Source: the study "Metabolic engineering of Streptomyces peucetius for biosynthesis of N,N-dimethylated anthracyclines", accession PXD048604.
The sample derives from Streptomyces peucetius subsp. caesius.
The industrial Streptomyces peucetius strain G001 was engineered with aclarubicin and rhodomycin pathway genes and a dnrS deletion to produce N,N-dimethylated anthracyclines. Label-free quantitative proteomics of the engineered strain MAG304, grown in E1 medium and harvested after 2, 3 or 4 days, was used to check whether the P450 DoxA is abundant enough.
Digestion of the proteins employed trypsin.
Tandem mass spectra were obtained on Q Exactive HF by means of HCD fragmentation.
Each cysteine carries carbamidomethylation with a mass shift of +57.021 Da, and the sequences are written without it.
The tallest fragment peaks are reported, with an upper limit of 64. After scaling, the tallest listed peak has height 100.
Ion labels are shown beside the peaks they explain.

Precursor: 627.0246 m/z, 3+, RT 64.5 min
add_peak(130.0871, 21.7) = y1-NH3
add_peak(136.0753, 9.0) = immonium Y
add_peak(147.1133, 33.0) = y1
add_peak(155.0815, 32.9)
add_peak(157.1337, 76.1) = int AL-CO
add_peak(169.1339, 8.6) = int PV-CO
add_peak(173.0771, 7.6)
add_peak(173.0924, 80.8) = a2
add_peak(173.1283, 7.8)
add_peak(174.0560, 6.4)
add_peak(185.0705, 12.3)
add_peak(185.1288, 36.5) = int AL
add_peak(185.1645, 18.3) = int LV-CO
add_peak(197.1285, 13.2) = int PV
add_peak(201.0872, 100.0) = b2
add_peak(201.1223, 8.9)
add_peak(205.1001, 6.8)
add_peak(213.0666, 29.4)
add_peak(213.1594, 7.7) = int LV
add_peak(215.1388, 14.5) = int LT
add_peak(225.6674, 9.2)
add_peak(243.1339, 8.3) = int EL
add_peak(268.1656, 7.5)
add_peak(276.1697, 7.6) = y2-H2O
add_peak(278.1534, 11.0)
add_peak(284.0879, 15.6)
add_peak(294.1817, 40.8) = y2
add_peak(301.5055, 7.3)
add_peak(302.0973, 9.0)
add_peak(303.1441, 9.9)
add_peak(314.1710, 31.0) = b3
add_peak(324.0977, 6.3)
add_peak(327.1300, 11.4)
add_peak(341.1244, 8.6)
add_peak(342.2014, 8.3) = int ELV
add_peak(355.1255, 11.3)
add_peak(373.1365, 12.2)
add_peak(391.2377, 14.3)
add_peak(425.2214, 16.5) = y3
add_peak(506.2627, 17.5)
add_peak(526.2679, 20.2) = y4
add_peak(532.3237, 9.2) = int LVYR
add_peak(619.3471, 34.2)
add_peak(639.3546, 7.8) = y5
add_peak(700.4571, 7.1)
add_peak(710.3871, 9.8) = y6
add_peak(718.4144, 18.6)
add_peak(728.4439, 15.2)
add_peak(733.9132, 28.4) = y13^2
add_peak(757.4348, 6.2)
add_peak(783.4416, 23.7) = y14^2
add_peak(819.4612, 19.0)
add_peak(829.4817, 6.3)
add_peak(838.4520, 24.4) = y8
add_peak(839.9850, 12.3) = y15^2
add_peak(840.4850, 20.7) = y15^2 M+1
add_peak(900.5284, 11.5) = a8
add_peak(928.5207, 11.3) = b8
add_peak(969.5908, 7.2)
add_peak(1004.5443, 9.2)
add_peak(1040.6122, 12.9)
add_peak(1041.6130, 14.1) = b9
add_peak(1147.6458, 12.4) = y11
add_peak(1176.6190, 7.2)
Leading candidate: AELVYRPVIGAALTMFK (near certain)
PTMs: none
Calculated monoisotopic mass: 1878.0437 Da
Precursor error: +4.4 ppm
Bonds covered: 12 of 16
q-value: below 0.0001
Taxon: Streptomyces peucetius